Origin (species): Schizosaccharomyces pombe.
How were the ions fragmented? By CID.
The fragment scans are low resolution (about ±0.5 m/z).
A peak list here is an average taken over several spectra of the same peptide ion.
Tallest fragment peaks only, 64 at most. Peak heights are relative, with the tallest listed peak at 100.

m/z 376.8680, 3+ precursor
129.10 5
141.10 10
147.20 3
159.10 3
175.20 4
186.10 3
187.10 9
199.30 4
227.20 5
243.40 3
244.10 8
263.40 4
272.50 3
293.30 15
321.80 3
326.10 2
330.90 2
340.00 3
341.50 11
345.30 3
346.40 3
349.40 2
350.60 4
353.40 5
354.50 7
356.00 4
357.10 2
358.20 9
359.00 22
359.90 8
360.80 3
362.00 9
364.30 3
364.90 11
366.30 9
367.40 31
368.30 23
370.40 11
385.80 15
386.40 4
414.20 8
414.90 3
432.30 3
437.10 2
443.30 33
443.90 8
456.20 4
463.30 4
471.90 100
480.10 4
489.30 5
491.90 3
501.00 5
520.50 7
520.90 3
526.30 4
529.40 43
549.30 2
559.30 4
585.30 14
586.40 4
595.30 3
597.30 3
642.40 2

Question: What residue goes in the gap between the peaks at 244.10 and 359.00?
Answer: Between the peaks lies a gap of 114.90, matching aspartate (D), for which the residue mass is 115.03.

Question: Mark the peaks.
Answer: {"y2+ +PK": 244.10, "y3+ +D": 359.00, "y9++": 471.90, "b2+ +SV": 187.10, "b6+": 585.30, "b6++": 293.30, "b8++ +QG": 385.80, "b9++ +D": 443.30, "a2+": 159.10, "b6+ 13C": 586.40}

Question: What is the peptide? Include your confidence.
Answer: SVAVDLQGDPK
P(correct): 0.98